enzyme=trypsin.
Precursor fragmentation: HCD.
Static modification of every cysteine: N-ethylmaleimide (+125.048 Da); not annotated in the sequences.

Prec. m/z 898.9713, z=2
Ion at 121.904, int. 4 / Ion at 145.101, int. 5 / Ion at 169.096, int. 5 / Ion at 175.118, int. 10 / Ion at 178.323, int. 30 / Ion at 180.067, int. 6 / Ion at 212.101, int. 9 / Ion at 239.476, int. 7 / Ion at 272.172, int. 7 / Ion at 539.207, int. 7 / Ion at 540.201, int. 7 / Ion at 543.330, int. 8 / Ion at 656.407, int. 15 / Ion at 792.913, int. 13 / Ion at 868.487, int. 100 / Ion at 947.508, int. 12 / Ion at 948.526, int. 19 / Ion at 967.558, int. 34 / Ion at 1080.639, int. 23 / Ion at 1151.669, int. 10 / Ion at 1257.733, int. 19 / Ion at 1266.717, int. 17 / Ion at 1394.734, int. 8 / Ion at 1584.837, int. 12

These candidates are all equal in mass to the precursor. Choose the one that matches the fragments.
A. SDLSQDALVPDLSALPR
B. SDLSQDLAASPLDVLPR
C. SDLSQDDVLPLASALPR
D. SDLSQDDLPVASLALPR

Best fit: A

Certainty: 0.99
Annotated peaks:
868.487  y8
967.558  y9
1080.639  y10
1266.717  y12
656.407  y6
175.118  y1
1151.669  y11
543.330  y5
272.172  y2